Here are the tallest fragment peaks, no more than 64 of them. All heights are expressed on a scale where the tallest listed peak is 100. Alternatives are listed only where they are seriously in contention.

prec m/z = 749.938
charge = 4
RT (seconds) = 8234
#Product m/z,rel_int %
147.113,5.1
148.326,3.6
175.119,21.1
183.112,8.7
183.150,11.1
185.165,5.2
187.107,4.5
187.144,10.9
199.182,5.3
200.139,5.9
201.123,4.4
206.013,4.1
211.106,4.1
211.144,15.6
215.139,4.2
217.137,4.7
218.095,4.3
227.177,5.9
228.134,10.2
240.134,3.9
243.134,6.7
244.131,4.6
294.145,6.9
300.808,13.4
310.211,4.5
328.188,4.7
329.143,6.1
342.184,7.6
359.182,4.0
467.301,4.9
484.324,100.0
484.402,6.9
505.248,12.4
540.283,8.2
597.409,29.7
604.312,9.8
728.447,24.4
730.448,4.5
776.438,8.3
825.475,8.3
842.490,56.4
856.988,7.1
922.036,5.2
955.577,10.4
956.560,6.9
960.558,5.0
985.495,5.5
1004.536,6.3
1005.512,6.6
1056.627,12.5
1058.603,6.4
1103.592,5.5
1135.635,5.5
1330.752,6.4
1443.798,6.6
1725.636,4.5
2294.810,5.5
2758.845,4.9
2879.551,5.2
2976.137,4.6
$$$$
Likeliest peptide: KKDFASVLDVNLLGVIEVTLNMLPLVR (prob. 99%)
Elemental formula: C137H234N34O38S
Calculated mass: 2995.7144 Da
Organism: Rattus norvegicus
Observed mass: 2995.723 Da
Stretches of unproven order: K1-V7, L8-D9, N11-L12, G14-I16, E17-V18, P24-V26
Fragment ions: 175.119 (y1), 183.112 (internal VT-H2O), 183.150 (internal LP-CO), 187.107 (internal SV), 187.144 (internal TL-CO), 199.182 (internal LL-CO), 200.139 (internal NL-CO), 201.123 (internal VT), 211.144 (internal LP), 215.139 (internal TL), 227.177 (internal LL), 228.134 (internal NL), 243.134 (internal IE), 244.131 (internal KD), 310.211 (internal PLV), 328.188 (internal VLD), 329.143 (internal DVN), 342.184 (internal MLP), 467.301 (y4-NH3), 484.324 (y4), 597.409 (y5), 728.447 (y6), 776.438 (b7), 825.475 (y7-NH3), 842.490 (y7), 856.988 (b16 2+), 955.577 (y8), 1004.536 (b9), 1056.627 (y9), 1103.592 (b10), 1330.752 (b12), 1443.798 (b13)

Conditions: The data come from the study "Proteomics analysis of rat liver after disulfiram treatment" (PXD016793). The biological material was derived from Rattus norvegicus. The proteins had been digested by trypsin. Spectra were acquired by HCD fragmentation; the instrument was Q Exactive.